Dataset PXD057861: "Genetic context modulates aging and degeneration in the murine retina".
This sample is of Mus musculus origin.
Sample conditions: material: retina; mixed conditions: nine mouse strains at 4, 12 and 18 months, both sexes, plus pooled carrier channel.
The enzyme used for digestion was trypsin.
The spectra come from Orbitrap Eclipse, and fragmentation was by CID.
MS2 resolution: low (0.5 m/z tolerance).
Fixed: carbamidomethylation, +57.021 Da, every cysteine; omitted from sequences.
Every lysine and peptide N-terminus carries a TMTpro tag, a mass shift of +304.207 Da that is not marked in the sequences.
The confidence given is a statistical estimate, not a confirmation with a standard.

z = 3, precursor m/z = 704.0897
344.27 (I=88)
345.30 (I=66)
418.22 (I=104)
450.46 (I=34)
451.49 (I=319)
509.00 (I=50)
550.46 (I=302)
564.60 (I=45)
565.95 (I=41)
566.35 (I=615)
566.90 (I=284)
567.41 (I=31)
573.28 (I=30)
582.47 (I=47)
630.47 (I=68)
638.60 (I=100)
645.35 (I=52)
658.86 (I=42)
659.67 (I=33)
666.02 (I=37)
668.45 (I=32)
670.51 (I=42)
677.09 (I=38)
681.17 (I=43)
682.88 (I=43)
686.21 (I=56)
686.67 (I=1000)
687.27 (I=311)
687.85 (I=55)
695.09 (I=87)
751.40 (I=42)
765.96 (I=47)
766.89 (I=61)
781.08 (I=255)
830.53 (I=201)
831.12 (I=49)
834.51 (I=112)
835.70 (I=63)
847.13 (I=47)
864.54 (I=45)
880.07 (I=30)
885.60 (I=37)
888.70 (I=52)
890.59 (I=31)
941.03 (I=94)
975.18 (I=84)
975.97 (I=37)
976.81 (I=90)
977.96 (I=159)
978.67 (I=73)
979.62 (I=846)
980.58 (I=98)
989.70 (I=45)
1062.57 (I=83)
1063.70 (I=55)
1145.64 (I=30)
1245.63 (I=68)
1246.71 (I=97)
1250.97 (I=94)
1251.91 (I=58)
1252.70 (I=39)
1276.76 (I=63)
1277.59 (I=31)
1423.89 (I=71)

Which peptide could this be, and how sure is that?
LYGLLDPSIFHVK
Estimated probability: 99%
Close rivals: none

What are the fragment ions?
m/z 344.27: y3++
m/z 418.22: b1 or y4++
m/z 451.49: y1
m/z 550.46: y2
m/z 566.35: y7++
m/z 582.47: b8++
m/z 638.60: b3 or b9++
m/z 670.51: y3-NH3
m/z 751.40: b4
m/z 781.08: b11++
m/z 830.53: b12++
m/z 834.51: y4
m/z 835.70: y4 isotope
m/z 847.13: y12++
m/z 864.54: b5
m/z 979.62: b6
m/z 980.58: b6 isotope
m/z 1145.64: b8-H2O
m/z 1246.71: y8
m/z 1276.76: b9
m/z 1277.59: b9 isotope
m/z 1423.89: b10

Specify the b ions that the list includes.
b4, b5, b6, b8, b9, b10, b11 and b12.